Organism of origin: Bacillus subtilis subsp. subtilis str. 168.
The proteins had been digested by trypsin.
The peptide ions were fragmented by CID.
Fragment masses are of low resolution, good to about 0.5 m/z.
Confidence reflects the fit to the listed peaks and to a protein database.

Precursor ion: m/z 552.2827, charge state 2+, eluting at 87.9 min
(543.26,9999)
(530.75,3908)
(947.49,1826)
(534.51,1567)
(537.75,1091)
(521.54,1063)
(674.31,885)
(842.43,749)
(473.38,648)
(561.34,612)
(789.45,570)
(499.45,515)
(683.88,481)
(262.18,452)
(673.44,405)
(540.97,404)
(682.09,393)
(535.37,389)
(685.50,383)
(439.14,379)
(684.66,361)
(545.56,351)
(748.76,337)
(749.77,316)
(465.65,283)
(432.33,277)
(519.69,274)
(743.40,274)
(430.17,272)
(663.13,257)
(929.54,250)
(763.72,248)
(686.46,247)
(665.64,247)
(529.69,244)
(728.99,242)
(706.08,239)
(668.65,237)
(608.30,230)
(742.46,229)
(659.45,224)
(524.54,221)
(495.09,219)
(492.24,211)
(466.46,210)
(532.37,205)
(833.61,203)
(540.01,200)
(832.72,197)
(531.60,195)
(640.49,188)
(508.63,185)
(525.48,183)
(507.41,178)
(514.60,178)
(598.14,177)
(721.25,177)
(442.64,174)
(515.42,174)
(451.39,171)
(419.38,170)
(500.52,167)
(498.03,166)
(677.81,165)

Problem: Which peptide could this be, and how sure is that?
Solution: (carb)-IGTDIEAVDK
P(correct): 90%
Other possibilities: none

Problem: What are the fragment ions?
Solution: {"262.18": "y2", "430.17": "b4", "432.33": "y4", "561.34": "y5", "674.31": "y6", "743.40": "b7", "789.45": "y7", "842.43": "b8", "947.49": "y9"}